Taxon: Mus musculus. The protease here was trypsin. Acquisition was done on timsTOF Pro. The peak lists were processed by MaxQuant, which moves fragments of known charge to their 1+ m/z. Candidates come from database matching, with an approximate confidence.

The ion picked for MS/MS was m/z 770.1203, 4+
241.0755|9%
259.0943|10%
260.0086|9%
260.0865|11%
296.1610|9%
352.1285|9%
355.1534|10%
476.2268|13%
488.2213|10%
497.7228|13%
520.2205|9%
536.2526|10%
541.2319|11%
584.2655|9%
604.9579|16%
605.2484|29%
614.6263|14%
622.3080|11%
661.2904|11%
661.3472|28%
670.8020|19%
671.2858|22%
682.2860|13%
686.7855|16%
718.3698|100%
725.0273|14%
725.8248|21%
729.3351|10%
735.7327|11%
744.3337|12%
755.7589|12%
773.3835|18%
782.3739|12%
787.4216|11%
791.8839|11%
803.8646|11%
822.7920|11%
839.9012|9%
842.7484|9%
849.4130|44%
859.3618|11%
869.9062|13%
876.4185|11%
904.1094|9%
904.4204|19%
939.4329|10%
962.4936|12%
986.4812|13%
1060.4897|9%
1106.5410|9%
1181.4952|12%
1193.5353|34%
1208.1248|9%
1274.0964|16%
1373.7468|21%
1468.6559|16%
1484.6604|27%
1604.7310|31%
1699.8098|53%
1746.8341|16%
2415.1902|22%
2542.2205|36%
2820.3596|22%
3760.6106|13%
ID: EELYQGDAFHQADTHIFIIMGASGDLAK 90%
PTMs: none; Calculated monoisotopic mass: 3076.4600 Da; Matched intensity: 23%; Taxon: Mus musculus; Observed mass: 3076.452 Da; Stretches of unproven order: L3-Q5, G6-D13, T14-I18, A22-K28
Fragment annotation: y7 = 661.3472, y8 = 718.3698, y9 = 849.4130, y10 = 962.4936, y15^2+ = 787.4216, y23 = 2415.1902, b2 = 259.0943, b12-NH3^2+ = 686.7855, internal SGD = 260.0865